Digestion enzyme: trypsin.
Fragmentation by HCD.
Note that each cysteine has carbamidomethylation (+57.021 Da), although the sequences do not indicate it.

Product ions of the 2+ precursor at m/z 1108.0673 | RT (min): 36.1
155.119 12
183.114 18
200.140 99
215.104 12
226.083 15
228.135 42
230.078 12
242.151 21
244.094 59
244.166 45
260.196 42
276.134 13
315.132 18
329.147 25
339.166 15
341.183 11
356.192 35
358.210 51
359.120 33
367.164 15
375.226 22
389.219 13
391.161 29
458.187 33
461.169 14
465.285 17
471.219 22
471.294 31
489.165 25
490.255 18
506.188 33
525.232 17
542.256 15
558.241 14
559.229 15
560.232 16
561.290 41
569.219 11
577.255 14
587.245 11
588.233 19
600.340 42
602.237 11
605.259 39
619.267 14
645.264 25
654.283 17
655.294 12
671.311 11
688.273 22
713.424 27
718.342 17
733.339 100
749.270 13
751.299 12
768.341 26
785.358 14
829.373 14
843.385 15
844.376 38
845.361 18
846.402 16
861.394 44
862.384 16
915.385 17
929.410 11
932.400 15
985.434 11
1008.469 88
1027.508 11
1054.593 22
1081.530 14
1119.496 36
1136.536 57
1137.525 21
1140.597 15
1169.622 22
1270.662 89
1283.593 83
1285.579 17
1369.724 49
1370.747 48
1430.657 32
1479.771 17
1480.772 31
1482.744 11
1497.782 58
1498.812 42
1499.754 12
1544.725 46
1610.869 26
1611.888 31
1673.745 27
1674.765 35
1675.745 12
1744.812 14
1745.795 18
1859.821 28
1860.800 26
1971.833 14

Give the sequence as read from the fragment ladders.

The precursor has m/z 1108.0673 and charge 2+, which gives a neutral mass of 2214.120 Da.

Stepping through the y ions from the C-terminus, beginning from water plus a proton (19.018):
y2 244.166: +225.148 = perhaps K + P (order unknown)
y3 358.210: +114.044 = N
y4 471.294: +113.084 = L/I
y5 600.340: +129.046 = E
y6 713.424: +113.084 = L/I
y ion 1054.593: +341.169 = an open gap
y ion 1169.622: +115.029 = D
y ion 1270.662: +101.040 = T
y ion 1369.724: +99.062 = V
y ion 1497.782: +128.058 = Q
y ion 1610.869: +113.087 = L/I
The gap from the last y ion to the whole peptide (MH+) is 604.26, which corresponds to an open gap

b ions read from the N-terminal end; the starting point is a proton (1.007):
b2 215.104: +214.097 = perhaps D + V (order unknown)
b3 329.147: +114.043 = N
b4 458.187: +129.040 = E
b5 605.259: +147.072 = F
b6 718.342: +113.083 = L/I
b7 846.402: +128.060 = Q

Sequence with mass gaps: <214.097>NEFLQVTD<341.169>LELN<225.148>. I and L are not distinguished.

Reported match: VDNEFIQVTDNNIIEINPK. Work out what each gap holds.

The gap of 214.097 is VD, calculated 214.095.
The gap of 341.169 is NNI, calculated 341.170.
The gap of 225.148 is PK, calculated 225.148.
The whole peptide comes to 2214.117 Da, against 2214.120 measured.

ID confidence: almost certain, 99%
Matched peaks: y11+ (1270.662) | y13+ (1497.782) | y3+ (358.210) | y12+ (1369.724) | y2+ (244.166) | y5+ (600.340) | b5+ (605.259) | b4+ (458.187) | int DNEF (506.188) | int DNE (359.120) | y13-NH3+ (1480.772) | y4+ (471.294) | int NEF (391.161) | y6+ (713.424) | y14+ (1610.869) | b3+ (329.147) | y9+ (1054.593) | y10+ (1169.622) | b5-NH3+ (588.233) | b6+ (718.342) | y13-H2O+ (1479.771) | b7+ (846.402) | b15+ (1744.812) | b7-NH3+ (829.373) | int FIQ (389.219) | b2+ (215.104) | b5-H2O+ (587.245) | y3-NH3+ (341.183)
Likely interfering peptide: NLQDAENFFQFQGDADDLK, 2+, precursor 1108.00. Ions: b2+ (228.135) | y2+ (260.196) | b3+ (356.192) | y3+ (375.226) | b4+ (471.219) | y4+ (490.255) | b5+ (542.256) | y5+ (561.290) | y7+ (733.339) | y8+ (861.394) | y9+ (1008.469) | y11+ (1283.593) | y12+ (1430.657) | y14+ (1673.745) | y16+ (1859.821)